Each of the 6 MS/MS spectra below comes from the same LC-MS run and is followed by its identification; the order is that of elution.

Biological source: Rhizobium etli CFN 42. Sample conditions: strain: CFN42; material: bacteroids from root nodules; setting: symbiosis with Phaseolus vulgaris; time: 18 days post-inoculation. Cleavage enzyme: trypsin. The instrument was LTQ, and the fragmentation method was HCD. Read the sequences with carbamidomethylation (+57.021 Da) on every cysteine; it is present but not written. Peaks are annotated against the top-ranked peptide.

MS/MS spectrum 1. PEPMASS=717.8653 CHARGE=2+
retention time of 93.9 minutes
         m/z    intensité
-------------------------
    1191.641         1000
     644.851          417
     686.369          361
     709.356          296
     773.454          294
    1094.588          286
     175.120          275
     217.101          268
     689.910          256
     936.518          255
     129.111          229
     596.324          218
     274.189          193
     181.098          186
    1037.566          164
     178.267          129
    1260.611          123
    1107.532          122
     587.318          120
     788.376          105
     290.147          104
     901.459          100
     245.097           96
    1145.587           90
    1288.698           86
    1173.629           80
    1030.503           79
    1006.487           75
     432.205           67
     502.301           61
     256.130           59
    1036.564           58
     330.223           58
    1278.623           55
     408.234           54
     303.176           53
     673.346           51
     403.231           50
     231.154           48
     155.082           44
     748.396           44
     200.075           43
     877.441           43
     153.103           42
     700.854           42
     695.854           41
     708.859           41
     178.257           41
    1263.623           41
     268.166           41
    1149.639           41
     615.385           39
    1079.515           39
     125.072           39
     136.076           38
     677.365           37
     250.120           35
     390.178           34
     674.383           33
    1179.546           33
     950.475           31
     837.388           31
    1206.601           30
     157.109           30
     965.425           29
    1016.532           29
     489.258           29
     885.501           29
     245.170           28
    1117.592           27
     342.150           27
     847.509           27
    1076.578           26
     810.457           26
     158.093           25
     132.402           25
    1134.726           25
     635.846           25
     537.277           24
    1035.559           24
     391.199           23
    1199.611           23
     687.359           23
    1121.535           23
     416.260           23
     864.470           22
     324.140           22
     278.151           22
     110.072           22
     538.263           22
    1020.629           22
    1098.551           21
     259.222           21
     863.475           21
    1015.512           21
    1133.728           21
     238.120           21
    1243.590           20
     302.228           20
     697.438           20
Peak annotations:
y1+	175.120
y2+	290.147
y8+	965.425
y10+	1179.546
y11+	1278.623
b6+	697.438
b8+	885.501
b10+	1145.587
b11+	1260.611
y1-H2O+	157.109
y1-NH3+	158.093
b11-NH3+	1243.590
a10+	1117.592
prec-H2O++	708.859
prec-NH3++	709.356
Peptide: RVTLLNMGMEDR
Assignment confidence: 0.90
Share of listed intensity explained: 14% | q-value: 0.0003 | Stretches of unproven order: T3-L4, L5-N6, M7-G8, M9-E10
Probably co-isolated: M[Oxidation]PPGTYGTIVEVR/2 at m/z 718.37, with b2+ 245.097, y2+ 274.189, b3+ 342.150, y3+ 403.231, y4+ 502.301, y5+ 615.385, y7+ 773.454, y8+ 936.518, y9+ 1037.566, y10+ 1094.588, y11+ 1191.641, y12+ 1288.698

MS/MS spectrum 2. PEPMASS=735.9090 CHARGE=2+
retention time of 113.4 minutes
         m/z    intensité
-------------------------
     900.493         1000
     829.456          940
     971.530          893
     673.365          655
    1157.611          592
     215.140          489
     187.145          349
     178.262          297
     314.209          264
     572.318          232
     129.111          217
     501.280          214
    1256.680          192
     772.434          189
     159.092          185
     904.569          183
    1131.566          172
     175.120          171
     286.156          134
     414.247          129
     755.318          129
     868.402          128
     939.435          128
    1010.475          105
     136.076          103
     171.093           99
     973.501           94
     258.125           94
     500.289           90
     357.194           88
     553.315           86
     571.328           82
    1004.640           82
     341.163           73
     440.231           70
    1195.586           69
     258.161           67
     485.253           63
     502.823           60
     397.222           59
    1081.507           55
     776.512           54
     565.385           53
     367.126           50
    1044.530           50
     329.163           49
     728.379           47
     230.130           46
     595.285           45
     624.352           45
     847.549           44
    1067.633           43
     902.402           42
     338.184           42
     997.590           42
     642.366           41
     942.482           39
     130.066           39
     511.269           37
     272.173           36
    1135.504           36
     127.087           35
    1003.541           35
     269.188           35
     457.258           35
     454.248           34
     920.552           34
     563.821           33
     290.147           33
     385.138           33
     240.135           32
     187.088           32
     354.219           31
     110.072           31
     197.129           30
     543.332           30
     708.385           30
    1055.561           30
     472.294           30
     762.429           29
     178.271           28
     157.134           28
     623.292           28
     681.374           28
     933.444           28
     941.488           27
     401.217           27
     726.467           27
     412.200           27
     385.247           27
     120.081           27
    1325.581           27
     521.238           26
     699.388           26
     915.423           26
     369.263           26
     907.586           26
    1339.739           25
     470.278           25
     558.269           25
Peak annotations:
y1+	175.120
y4+	414.247
y5+	501.280
y6+	572.318
y7+	673.365
y8+	772.434
y9+	829.456
y10+	900.493
y11+	971.530
y12+	1157.611
y13+	1256.680
b2+	215.140
b3+	314.209
b4+	500.289
b5+	571.328
b6+	642.366
b7+	699.388
y4-NH3+	397.222
b2-H2O+	197.129
b5-H2O+	553.315
b6-H2O+	624.352
b7-H2O+	681.374
a2+	187.145
a4+	472.294
a5+	543.332
internal-WA-CO	230.130
internal-PAA	240.135
internal-WA	258.125
internal-VW-CO	258.161
internal-VW	286.156
internal-WAA	329.163
internal-VWA	357.194
internal-IVWA	470.278
immonium W	159.092
Peptide: TIVWAAGVTASPAAR
Assignment confidence: 0.99
Share of listed intensity explained: 67% | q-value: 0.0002 | Stretches of unproven order: T1-I2, P12-A14

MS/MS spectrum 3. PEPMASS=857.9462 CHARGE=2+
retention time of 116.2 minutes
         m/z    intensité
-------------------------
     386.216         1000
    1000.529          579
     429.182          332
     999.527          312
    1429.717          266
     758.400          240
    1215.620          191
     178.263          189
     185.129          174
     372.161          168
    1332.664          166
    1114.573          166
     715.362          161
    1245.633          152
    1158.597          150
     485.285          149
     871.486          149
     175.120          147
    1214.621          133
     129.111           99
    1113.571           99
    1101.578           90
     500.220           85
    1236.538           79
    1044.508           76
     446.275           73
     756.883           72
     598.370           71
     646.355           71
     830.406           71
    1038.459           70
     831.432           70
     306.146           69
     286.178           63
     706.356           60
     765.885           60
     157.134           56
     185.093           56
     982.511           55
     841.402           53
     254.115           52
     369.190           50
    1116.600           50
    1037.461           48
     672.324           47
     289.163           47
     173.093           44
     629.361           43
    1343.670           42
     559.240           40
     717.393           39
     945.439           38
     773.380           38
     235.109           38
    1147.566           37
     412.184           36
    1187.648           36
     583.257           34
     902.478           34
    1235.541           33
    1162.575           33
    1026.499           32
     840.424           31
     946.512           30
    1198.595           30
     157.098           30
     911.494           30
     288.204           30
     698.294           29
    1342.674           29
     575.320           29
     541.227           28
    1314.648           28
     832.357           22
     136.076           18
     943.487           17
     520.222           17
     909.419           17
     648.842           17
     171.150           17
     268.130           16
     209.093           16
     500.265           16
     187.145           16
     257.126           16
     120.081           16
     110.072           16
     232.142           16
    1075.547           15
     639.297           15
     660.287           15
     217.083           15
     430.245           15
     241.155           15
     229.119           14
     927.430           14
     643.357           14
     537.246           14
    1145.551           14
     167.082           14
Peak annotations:
y1+	175.120
y2+	232.142
y3+	289.163
y4+	386.216
y5+	485.285
y6+	598.370
y7+	758.400
y8+	871.486
y9+	1000.529
y10+	1101.578
y11+	1158.597
y12+	1245.633
y13+	1332.664
y14+	1429.717
y15++	765.885
b2+	185.129
b3+	286.178
b8+	715.362
y4-NH3+	369.190
y9-H2O+	982.511
y13-H2O+	1314.648
y14-H2O++	706.356
y15-H2O++	756.883
a2+	157.134
internal-PS-CO	157.098
internal-PS-H2O	167.082
internal-AT	173.093
internal-PS	185.093
internal-PSSGTE	559.240
Peptide: LATPSSGTEICLVPGGR
Assignment confidence: 0.99
Share of listed intensity explained: 53% | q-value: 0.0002 | Stretches of unproven order: L1-A2

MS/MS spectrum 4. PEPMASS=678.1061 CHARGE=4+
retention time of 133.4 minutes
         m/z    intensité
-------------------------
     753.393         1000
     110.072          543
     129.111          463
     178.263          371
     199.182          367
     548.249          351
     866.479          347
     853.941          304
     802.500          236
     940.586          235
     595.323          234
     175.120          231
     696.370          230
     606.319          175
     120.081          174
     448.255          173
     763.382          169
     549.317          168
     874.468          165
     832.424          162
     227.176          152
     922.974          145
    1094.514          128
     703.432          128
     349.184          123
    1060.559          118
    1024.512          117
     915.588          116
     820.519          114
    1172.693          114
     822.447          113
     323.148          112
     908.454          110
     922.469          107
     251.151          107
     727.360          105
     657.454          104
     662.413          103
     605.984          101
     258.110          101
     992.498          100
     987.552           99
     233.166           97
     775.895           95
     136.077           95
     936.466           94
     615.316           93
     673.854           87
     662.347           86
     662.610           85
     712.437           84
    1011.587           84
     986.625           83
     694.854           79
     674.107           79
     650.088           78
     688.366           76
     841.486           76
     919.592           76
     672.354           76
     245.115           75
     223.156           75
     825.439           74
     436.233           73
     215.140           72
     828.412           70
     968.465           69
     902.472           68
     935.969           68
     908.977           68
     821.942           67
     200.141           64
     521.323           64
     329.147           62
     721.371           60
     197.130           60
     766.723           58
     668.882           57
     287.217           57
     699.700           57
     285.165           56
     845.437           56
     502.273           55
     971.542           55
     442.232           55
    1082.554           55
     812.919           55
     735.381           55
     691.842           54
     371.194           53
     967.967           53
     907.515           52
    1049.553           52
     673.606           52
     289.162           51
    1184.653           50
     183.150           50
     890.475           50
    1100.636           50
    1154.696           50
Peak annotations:
y1+	175.120
y3+	349.184
y4+	448.255
y5+	595.323
y6+	696.370
y7+	753.393
y8+	866.479
y9++	502.273
y10+	1060.559
y13++	694.854
y14++	763.382
y15++	812.919
y17++	967.967
y18++	1024.512
y20+++	766.723
y22+++	828.412
b2+	227.176
b5+	549.317
b10+	1184.653
b13++	775.895
b15++	853.941
b16++	922.469
b16+++	615.316
y5-H2O++	289.162
y7-H2O+	735.381
y17-CH4SO++	935.969
b15-NH3++	845.437
a2+	199.182
a5+	521.323
prec-H2O++++	673.606
prec-NH3++++	673.854
internal-HI-CO	223.156
internal-HI	251.151
internal-GQH	323.148
internal-NDV	329.147
internal-LGQH	436.233
immonium H	110.072
immonium F	120.081
immonium Y	136.077
prec-NH3++++ iso1	674.107
b16++ iso1	922.974
y17-CH4SO++ iso1	936.466
y17++ iso1	968.465
Peptide: LLGQHIIYM[Oxidation]VHNDVGHLGTFVSSR
Assignment confidence: 0.99
Share of listed intensity explained: 52% | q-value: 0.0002 | Stretches of unproven order: G3-Q4, Y8-M9, N12-D13

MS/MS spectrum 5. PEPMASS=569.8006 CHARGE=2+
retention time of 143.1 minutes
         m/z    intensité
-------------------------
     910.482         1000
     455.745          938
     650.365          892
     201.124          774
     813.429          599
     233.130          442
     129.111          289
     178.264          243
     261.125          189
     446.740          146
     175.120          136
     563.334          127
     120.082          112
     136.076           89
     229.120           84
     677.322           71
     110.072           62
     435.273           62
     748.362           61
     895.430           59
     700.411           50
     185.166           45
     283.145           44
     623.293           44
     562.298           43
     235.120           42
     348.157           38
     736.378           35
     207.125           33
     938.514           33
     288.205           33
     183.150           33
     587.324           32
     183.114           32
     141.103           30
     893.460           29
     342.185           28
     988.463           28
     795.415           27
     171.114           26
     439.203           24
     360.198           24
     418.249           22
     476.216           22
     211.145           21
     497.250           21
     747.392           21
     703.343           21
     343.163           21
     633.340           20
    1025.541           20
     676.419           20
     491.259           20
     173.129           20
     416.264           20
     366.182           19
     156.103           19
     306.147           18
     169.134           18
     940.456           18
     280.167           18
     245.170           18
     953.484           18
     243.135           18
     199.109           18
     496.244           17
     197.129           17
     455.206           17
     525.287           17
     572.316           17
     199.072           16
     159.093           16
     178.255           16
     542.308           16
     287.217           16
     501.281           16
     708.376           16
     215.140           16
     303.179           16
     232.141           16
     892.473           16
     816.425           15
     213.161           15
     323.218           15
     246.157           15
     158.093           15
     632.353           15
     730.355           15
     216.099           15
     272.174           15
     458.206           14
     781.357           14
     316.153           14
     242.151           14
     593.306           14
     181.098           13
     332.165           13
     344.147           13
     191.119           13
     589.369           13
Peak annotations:
y1+	175.120
y2+	288.205
y3+	435.273
y4+	563.334
y5+	650.365
y6+	813.429
y7+	910.482
y7++	455.745
b2+	229.120
y1-NH3+	158.093
y3-NH3+	418.249
y5-H2O+	632.353
y5-NH3+	633.340
y6-H2O+	795.415
y7-H2O+	892.473
y7-NH3+	893.460
y7-H2O++	446.740
a2+	201.124
internal-IP-CO	183.150
internal-IP	211.145
internal-SQ	216.099
internal-PY-CO	233.130
internal-PY	261.125
internal-PYS	348.157
internal-PYSQ	476.216
immonium F	120.082
immonium Y	136.076
Peptide: DIPYSQFLR
Assignment confidence: 0.99
Share of listed intensity explained: 73% | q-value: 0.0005 | Stretches of unproven order: D1-I2

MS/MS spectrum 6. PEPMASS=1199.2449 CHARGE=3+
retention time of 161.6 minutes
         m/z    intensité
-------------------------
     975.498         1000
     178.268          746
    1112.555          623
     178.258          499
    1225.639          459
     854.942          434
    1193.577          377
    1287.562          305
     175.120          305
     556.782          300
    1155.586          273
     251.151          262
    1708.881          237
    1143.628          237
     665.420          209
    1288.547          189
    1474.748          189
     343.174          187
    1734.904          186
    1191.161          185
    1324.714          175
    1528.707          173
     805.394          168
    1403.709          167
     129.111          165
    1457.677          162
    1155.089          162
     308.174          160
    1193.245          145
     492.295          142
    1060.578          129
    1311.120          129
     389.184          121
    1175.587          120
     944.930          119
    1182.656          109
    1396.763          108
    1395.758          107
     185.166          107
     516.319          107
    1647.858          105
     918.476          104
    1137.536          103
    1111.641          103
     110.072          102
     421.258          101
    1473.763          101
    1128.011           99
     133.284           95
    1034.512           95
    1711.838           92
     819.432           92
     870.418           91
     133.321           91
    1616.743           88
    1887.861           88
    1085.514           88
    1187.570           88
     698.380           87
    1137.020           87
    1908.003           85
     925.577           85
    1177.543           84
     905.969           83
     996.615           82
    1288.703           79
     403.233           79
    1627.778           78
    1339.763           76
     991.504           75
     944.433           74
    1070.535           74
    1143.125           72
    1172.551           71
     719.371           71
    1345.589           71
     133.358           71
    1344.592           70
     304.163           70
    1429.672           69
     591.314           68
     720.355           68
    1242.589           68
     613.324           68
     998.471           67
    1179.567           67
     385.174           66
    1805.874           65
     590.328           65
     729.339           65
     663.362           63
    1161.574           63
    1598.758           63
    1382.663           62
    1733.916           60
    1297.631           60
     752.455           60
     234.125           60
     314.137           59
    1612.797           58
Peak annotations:
y1+	175.120
y2+	304.163
y3+	403.233
y4+	516.319
y6+	805.394
y7+	918.476
y8+	975.498
y9+	1112.555
y9++	556.782
y10+	1225.639
y10++	613.324
y11+	1324.714
y12+	1395.758
y12++	698.380
y15+	1708.881
y15++	854.942
y19++	1034.512
y22++	1155.089
b3+	343.174
b8+	870.418
b9+	998.471
b10+	1085.514
b11+	1172.551
b12+	1287.562
b13+	1344.592
b14+	1457.677
b14++	729.339
b15+	1528.707
b19+	1887.861
b19++	944.433
b25++	1242.589
b26++	1311.120
b23-NH3++	1128.011
b24-NH3++	1177.543
a14+	1429.672
prec-H2O+++	1193.245
prec-NH3+++	1193.577
internal-LH	251.151
internal-LHG	308.174
internal-PSE	314.137
internal-PSEA	385.174
internal-AVLH	421.258
immonium H	110.072
b19++ iso1	944.930
y22++ iso1	1155.586
b13+ iso1	1345.589
y12+ iso1	1396.763
Peptide: GERPPGFEQSSDGLASGNTPSEAVLHGLCELVER
Assignment confidence: 0.99
Share of listed intensity explained: 57% | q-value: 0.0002 | Stretches of unproven order: G1-R3, P4-E8, S16-T19, P20-E22, C29-E30